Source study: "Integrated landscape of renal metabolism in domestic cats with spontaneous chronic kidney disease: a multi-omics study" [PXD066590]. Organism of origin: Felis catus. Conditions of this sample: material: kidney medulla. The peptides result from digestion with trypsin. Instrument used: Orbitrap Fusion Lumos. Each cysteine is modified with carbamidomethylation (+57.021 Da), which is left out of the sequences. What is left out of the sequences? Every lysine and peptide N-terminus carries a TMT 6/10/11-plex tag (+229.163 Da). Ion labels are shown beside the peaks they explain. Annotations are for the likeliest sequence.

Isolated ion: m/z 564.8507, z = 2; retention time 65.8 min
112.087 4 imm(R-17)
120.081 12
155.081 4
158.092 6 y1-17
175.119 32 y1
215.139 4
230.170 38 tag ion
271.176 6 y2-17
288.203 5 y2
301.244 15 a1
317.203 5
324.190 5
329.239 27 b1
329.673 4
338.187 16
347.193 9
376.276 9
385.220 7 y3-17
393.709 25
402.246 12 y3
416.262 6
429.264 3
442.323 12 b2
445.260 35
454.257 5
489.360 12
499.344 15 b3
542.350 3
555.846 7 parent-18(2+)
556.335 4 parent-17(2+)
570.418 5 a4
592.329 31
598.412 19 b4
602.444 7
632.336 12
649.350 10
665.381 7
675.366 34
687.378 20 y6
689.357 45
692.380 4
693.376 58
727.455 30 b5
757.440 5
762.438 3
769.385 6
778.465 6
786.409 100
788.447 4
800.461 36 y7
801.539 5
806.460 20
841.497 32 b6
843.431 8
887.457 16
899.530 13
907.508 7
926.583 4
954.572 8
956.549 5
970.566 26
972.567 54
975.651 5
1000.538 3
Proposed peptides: {"VLGVENLR": 0.99}
Modified residues: only the fixed ones | Formula: C47[13C]4H90N13[15N]O14 | Intensity explained: 33% | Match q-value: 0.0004 | From protein: Choline dehydrogenase (CHDH, A0ABI7ZAN6) | Organism: Felis catus | Precursor neutral mass: 1127.687 Da | Residues whose order the peaks leave open: none